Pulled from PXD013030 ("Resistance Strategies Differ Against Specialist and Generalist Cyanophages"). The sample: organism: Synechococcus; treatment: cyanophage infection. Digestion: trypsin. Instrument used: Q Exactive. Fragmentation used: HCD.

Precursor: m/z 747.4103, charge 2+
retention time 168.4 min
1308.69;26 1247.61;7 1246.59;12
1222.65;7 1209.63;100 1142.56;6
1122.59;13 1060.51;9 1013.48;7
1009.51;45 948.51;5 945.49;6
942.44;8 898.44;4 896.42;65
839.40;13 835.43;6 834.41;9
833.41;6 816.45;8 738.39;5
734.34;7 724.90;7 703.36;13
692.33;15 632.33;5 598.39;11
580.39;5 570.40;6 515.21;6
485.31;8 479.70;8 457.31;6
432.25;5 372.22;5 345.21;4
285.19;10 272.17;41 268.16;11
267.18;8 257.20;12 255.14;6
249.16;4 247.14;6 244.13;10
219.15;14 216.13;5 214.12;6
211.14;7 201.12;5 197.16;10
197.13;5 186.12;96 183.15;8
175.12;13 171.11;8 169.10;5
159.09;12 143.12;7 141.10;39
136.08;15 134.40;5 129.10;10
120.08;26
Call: (+57.02)-KVSILGFGSFEPR
Confidence: 60%
Could also be: K(+57.02)VSILGFGSFEPR - 30%
The doubt is over which residue is modified.
Observed mass: 1492.806 Da
Assignments for the first candidate: 175.12 [y1] | 272.17 [y2] | 692.33 [y6] | 839.40 [y7] | 896.42 [y8] | 1009.51 [y9] | 1122.59 [y10] | 1209.63 [y11] | 1308.69 [y12] | 186.12 [b1] | 285.19 [b2] | 372.22 [b3] | 485.31 [b4] | 598.39 [b5] | 1222.65 [b11] | 255.14 [y2-NH3] | 267.18 [b2-H2O] | 268.16 [b2-NH3] | 580.39 [b5-H2O] | 257.20 [a2] | 457.31 [a4] | 570.40 [a5] | 143.12 [int LG-CO] | 171.11 [int LG] | 201.12 [int SI] | 120.08 [F immonium]